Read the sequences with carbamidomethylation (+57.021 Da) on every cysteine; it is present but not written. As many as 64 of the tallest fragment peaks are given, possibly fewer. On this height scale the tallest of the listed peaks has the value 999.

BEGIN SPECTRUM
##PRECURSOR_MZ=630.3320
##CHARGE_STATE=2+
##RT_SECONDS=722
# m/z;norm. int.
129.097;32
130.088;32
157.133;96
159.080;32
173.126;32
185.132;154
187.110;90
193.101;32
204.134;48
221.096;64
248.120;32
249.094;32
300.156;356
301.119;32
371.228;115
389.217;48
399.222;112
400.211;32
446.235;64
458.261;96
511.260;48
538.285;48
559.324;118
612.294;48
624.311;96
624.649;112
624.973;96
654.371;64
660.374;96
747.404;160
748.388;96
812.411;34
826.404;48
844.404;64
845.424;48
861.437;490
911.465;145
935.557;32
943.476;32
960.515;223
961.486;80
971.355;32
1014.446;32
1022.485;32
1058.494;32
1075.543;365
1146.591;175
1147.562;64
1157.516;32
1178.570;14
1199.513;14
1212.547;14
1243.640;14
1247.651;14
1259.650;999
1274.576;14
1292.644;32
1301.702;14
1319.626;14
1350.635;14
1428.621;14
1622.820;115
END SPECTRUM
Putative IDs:
1) IADVNSTLGNAGK [0.99]
Mods: none | Formula: C52H90N16O20 | Precursor mass error: -1.8 ppm | Intensity explained: 47% | Order not shown by the fragments: N10-A11, G12-K13
Ions assigned:
y2: 204.134
y4: 389.217
y5: 446.235
y6: 559.324
y7: 660.374
y8: 747.404
y9: 861.437
y10: 960.515
y11: 1075.543
y12: 1146.591
b3: 300.156
b4: 399.222
y1-17: 130.088
y2-17: 187.110
y9-17: 844.404
y10-17: 943.476
y11-17: 1058.494
a2: 157.133
a4: 371.228

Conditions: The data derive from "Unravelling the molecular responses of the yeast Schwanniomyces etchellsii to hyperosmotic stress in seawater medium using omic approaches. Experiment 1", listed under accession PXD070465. Experimental condition: organism: Schwanniomyces etchellsii; strain: CECT 11406; material: yeast cells. Digested with trypsin. Acquisition was done on TripleTOF 6600+.